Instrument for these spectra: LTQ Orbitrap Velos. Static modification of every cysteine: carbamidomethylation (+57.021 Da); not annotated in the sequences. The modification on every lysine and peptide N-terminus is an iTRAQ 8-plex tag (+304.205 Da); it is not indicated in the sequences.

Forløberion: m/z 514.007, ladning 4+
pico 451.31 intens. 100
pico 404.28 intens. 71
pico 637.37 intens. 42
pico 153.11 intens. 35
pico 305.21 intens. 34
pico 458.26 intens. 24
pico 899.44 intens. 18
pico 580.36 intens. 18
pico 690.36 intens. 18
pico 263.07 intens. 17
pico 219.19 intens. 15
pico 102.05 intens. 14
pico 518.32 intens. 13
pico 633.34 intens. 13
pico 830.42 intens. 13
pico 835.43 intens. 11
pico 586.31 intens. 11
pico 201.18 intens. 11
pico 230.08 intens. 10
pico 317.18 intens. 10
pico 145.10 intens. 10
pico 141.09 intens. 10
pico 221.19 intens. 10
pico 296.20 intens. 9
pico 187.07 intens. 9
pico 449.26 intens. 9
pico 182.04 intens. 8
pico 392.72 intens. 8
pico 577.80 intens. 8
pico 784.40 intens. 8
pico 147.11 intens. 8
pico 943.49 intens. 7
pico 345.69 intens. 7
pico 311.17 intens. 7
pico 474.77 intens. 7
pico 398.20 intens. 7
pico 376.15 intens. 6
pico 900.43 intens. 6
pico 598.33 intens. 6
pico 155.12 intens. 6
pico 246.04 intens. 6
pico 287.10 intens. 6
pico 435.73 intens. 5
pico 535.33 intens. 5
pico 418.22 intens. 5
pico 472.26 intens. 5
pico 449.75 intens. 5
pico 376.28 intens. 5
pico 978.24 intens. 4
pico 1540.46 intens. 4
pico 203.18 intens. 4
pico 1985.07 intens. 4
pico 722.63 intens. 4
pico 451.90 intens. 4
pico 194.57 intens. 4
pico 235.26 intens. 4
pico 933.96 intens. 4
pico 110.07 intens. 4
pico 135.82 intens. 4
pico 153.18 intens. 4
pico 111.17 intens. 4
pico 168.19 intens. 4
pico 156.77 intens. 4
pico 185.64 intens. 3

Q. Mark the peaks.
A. 451.31 is y1, 580.36 is y2, 637.37 is y3, 784.40 is y4, 899.44 is y5, 404.28 is b1, 518.32 is b2, 633.34 is b3, 690.36 is b4, 835.43 is y5-64, 830.42 is b6-98, 376.28 is a1, 187.07 is internal-GE, 230.08 is internal-ND, 263.07 is internal-DM[Oxidation], 287.10 is internal-NDG, 376.15 is internal-LDM[Oxidation], 102.05 is immonium E, 305.21 is intact tag, 900.43 is y5 iso1

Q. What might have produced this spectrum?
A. VNDGAS[Phospho]LLDM[Oxidation]GEK
Probability: 0.99